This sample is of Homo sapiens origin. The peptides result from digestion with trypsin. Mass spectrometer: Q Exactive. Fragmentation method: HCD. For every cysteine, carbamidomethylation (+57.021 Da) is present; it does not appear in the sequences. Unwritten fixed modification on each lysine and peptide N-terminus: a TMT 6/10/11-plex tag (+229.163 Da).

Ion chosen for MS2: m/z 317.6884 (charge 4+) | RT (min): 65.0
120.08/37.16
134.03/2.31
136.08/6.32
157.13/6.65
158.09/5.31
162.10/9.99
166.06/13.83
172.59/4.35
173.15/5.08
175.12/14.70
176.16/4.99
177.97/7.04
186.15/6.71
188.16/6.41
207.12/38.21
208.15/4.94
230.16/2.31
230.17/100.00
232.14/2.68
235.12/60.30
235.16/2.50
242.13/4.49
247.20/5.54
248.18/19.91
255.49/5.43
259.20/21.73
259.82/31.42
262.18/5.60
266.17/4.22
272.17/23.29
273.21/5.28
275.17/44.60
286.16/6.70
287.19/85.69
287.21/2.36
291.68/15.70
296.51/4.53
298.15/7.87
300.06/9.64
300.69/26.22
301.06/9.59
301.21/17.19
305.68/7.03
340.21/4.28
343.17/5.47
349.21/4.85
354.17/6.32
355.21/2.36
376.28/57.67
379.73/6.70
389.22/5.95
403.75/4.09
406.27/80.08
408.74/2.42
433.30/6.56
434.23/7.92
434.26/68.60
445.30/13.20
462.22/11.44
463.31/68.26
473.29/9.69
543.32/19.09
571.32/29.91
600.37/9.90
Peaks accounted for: 376.28 -> y1 | 463.31 -> y2 | 600.37 -> y3 | 300.69 -> y3++ | 349.21 -> y4++ | 287.19 -> b1 | 434.26 -> b2 | 571.32 -> b3 | 286.16 -> b3++ | 445.30 -> y2-H2O | 291.68 -> y3-H2O++ | 340.21 -> y4-H2O++ | 408.74 -> y5-H2O++ | 259.20 -> a1 | 406.27 -> a2 | 543.32 -> a3 | 207.12 -> int(HP-CO) | 235.12 -> int(HP) | 120.08 -> Imm-F | 230.17 -> whole tag
Sequence: GFHPHSK [0.99]
Mods: only the fixed ones | Matched intensity: 66% | Protein match: STAM-binding protein (STAMBP, O95630) | Protein positions: 394-400 | Observed mass: 1266.724 Da